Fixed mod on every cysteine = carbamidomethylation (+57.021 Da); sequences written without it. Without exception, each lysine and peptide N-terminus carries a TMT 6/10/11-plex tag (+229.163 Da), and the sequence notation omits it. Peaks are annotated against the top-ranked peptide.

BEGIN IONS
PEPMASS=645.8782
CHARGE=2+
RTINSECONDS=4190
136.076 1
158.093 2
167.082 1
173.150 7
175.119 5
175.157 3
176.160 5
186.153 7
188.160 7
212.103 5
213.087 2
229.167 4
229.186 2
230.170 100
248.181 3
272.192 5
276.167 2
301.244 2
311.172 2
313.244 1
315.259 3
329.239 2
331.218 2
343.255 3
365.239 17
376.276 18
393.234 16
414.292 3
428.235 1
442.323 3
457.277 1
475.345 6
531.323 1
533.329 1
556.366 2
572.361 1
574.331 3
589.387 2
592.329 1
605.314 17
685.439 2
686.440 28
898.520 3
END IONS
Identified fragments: immonium Y (136.076), intact tag (230.170), int PNV (311.172), a1 (365.239), y1 (376.276), b1 (393.234), y2 (475.345), y3-NH3 (572.361), y3 (589.387), b3 (605.314), y4 (686.440), y6 (898.520)
Possible sequences: {"YPDPNVK": 0.98}
Elemental formula: C54[13C]8H97N11[15N]2O16; Theoretical neutral mass: 1289.7385 Da; Precursor mass error: +2.6 ppm; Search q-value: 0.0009; Order taken from the database: P2-D3

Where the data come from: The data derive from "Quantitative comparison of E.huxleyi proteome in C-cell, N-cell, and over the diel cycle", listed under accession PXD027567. The biological material was derived from Emiliania huxleyi. Cells sonicated in SDS buffer, FASP/on-filter tryptic digest, TMT labelling, C18 desalting; nanoLC (EASY-nLC 1000, C18, 4 h gradient) on Q Exactive HF. Proteins were proteolysed with trypsin. Setup: Q Exactive HF, HCD.